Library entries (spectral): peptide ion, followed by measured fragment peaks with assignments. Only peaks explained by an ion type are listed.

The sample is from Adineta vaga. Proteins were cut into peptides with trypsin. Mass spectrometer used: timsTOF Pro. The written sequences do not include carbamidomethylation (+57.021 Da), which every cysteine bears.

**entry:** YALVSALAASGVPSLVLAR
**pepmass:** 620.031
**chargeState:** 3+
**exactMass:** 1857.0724
Peak m/z;INTENSITY;Annotation
378.2396;8;y7^2
419.2645;4;y8-NH3^2
447.2664;10;b4
554.3703;4;y5-NH3
571.3972;24;y5
587.3136;8;b6-H2O
605.3265;8;b6
658.4250;27;y6
718.4150;14;b7
755.4794;100;y7
789.4597;10;b8
860.4717;7;b9
911.5628;7;y9
929.5081;4;b10-H2O
986.5388;3;b11-H2O
998.5918;7;y10
1069.6370;12;y11
Est. probability: 0.99

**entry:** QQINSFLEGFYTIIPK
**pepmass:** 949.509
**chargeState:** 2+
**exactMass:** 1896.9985
Peak m/z;INTENSITY;Annotation
244.1652;39;y2
257.1239;18;b2
352.1950;13;b3-H2O
353.1851;7;b3-NH3
357.2515;26;y3
370.2091;17;b3
467.2190;14;b4-NH3
469.2057;7;int GFYT
484.2511;11;b4
554.2575;38;b5-NH3
571.2862;7;b5
571.3848;16;y5
701.3342;12;b6-NH3
734.4466;20;y6
814.4197;18;b7-NH3
831.4354;12;b7
881.5104;7;y7
938.5328;60;y8
940.4980;68;precursor-H2O^2
941.0012;100;precursor-NH3^2
960.4770;7;b8
1067.5791;34;y9
1147.5387;7;b10-NH3
1180.6611;24;y10
1327.7345;9;y11
1414.7438;10;y12
Est. probability: 0.99

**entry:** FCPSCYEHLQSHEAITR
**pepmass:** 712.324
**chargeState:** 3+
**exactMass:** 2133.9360
Peak m/z;INTENSITY;Annotation
280.1125;9;a2
308.1072;11;b2
324.1027;2;int CY
460.2935;4;y4
527.7866;3;y9^2
589.3333;4;y5
596.3200;4;y10^2
609.9540;29;y15^3
637.2285;7;int PSCYE
651.8311;2;y11-H2O^2
660.8406;5;y11^2
663.2971;9;y16^3
663.6326;17;y16^3 isotope
726.3934;8;y6
742.3666;6;y12^2
774.2861;8;int PSCYEH
813.4246;10;y7
822.3801;9;y13^2
865.9032;11;y14^2
905.4269;6;y15-H2O^2
905.9174;10;y15-NH3^2
914.4258;100;y15^2
924.4628;2;y8-NH3
941.4791;11;y8
994.4392;3;y16^2
1054.5658;8;y9
1191.6160;3;y10
Est. probability: 0.99

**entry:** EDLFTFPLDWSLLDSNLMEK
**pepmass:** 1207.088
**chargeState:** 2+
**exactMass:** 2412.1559
Peak m/z;INTENSITY;Annotation
358.1626;19;b3
407.1950;19;y3
477.2341;14;a4
487.2209;6;b4-H2O
505.2299;26;b4
520.2816;8;y4
578.2789;9;a5
588.2668;80;b5-H2O
606.2776;57;b5
634.3281;7;y5
721.3517;26;y6
725.3544;28;a6
735.3367;100;b6-H2O
753.3454;73;b6
830.9131;23;y14^2
836.3808;35;y7
850.3992;12;b7
904.4432;9;y15^2
949.4725;17;y8
1028.5084;11;y17^2
1062.5476;23;y9
1085.0414;6;y18^2
1149.5793;21;y10
1198.0844;16;precursor-H2O^2
1198.5780;27;precursor-NH3^2
1264.5951;7;b10
1335.6581;12;y11
1660.8289;12;y14
1661.8314;15;y14 isotope
Est. probability: 0.99

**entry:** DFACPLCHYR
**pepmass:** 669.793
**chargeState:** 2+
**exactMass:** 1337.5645
Peak m/z;INTENSITY;Annotation
235.1084;22;a2
263.1037;9;b2
321.1557;2;y2-NH3
334.1398;22;b3
338.1823;3;y2
371.1776;5;int CPL
423.2097;13;y6^2
466.1773;2;a4
475.2396;9;y3
494.1696;3;b4
494.7091;3;y7-NH3^2
503.2262;14;y7^2
538.7444;4;y8^2
612.2798;4;y9^2
618.2505;3;y4-NH3
635.2728;25;y4
660.7930;3;precursor-H2O^2
661.2762;3;precursor-NH3^2
748.3514;11;y5
828.3863;8;y6-NH3
845.4080;100;y6
988.4155;4;y7-NH3
1005.4413;25;y7
1076.4781;16;y8
Est. probability: 0.99